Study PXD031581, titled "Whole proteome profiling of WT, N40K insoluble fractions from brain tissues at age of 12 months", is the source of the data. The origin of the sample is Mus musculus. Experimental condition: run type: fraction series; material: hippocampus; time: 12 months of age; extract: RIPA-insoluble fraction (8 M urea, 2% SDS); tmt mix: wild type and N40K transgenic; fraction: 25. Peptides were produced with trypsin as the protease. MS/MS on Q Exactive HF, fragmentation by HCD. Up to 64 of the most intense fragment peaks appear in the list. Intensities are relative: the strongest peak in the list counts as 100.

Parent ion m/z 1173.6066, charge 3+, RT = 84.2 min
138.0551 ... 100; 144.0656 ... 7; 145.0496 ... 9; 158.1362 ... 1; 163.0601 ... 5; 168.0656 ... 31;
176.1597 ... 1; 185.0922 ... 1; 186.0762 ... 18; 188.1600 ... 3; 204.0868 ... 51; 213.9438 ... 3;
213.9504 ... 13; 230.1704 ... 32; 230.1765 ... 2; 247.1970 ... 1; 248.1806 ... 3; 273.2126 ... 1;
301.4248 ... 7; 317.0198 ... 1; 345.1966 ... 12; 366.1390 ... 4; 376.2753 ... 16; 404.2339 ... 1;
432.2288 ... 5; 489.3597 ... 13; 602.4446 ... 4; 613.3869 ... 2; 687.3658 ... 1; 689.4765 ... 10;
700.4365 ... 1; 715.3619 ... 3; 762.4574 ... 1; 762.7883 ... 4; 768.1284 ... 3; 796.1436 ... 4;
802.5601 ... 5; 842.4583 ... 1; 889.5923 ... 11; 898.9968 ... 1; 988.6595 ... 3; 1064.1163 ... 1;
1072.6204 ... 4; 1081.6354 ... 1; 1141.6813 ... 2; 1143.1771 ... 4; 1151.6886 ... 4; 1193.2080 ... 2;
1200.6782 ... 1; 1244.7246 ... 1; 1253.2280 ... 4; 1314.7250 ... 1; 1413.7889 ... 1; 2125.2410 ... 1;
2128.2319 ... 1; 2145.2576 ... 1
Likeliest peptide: (tmt)-DSPWK(tmt)QN(HexNAc2Hex5)VSLSILK(tmt)
ID confidence: very likely
Modifications: a TMT 6/10/11-plex tag on the N-terminus, a TMT 6/10/11-plex tag on K5, an N-glycan of composition HexNAc2Hex5 on N7 and a TMT 6/10/11-plex tag on K14 | Formula: C143[13C]12H255N24[15N]3O63 | Bond coverage: 12 of 13 | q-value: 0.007 | Protein: Glutamate receptor ionotropic, NMDA 1 (Grin1, P35438) | Organism: Mus musculus | Residues the ladder does not order: P3-W4
Peak assignments: 138.0551 is oxonium HexNAc fragment; 144.0656 is oxonium HexNAc fragment; 168.0656 is oxonium HexNAc-2H2O; 185.0922 is internal-SP; 186.0762 is oxonium HexNAc-H2O; 204.0868 is oxonium HexNAc; 230.1704 is tag ion; 345.1966 is b1; 366.1390 is oxonium HexHexNAc; 376.2753 is y1; 404.2339 is a2; 432.2288 is b2; 489.3597 is y2; 602.4446 is y3; 687.3658 is a4; 689.4765 is y4; 715.3619 is b4; 768.1284 is Y0+++; 802.5601 is y5; 842.4583 is b11-NH3++; 889.5923 is y6; 898.9968 is b12-NH3++; 988.6595 is y7; 1072.6204 is b5; 1151.6886 is Y0++; 1200.6782 is b6; 1253.2280 is Y1++; 1314.7250 is b7; 1413.7889 is b8